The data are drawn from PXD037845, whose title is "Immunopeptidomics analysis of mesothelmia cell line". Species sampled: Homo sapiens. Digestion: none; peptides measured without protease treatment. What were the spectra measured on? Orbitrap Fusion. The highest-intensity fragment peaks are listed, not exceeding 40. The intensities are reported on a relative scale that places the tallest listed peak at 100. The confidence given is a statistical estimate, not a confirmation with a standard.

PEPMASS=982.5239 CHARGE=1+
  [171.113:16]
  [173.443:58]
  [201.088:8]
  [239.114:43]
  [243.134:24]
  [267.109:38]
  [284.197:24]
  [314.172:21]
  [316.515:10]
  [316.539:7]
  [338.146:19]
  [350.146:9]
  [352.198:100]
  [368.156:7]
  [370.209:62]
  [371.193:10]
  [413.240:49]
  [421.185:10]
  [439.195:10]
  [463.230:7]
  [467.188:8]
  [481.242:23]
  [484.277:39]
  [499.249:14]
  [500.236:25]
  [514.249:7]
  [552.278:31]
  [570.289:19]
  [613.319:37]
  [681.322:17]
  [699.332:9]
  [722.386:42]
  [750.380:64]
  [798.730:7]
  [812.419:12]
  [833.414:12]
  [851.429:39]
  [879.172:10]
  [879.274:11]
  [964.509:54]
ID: AVIEAEHTL 99%
PTMs: none; Formula: C43H71N11O15; Calculated monoisotopic mass: 981.5131 Da; Precursor error: +3.6 ppm; Intensity explained: 84%; Order taken from the database: A1-V2
Marked peaks:
352.198  y_3-H2O
750.380  b_7
370.209  y_3
964.509  prec-H2O
413.240  b_4
239.114  int. HT
722.386  a_7
851.429  b_8
484.277  b_5
267.109  int. EH
613.319  b_6
552.278  y_5-H2O
284.197  b_3
243.134  int. IE
481.242  y_4-H2O
314.172  int. IEA
338.146  int. AEH
570.289  y_5
681.322  y_6-H2O
171.113  b_2
499.249  y_4
833.414  b_8-H2O
812.419  y_7
439.195  int. AEHT
350.146  int. EHT-H2O
699.332  y_6
467.188  int. EAEH
201.088  int. EA
368.156  int. EHT